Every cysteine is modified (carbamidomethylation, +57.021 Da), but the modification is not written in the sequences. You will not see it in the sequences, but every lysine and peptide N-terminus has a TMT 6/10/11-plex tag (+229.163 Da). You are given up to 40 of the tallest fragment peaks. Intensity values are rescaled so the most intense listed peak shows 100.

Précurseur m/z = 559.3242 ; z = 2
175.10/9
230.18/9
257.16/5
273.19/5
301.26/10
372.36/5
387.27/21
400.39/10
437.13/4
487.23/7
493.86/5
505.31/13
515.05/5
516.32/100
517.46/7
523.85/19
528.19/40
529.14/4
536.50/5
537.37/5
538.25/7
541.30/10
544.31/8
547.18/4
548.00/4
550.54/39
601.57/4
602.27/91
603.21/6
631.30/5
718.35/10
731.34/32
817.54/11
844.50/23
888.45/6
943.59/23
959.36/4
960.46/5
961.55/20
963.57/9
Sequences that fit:
- AVSN(+0.98)EIVR, very high, 99%
Modifications: deamidation on N4
Monoisotopic mass: 1116.6342 Da
Precursor error: -0.3 ppm
Protein's organism: Homo sapiens
Precursor neutral mass: 1116.634 Da
Order taken from the database: none
Interpreted peaks:
y4	516.32
b4	602.27
p-H2O^2+	550.54
b5	731.34
b7	943.59
b6	844.50
y3	387.27
y7	817.54
y6	718.35
b1	301.26
b2 or y7-H2O^2+	400.39
y1	175.10
y4 13C	517.46
b3	487.23
b4 13C	603.21
y5	631.30
y2-NH3	257.16
a2	372.36
a1	273.19

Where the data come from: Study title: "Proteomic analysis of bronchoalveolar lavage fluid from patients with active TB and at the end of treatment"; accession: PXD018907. organism=Homo sapiens. Experimental condition: material: bronchoalveolar lavage fluid supernatant; mixed groups: active TB pretreatment and end of treatment in one TMT set; extract: albumin and IgG depleted, C18 StageTip fractionated peptides; fraction: fraction 1. Digestion protease: trypsin. Instrument = Orbitrap Fusion Lumos; fragmentation = CID. The fragment scans are low resolution (about ±0.5 m/z).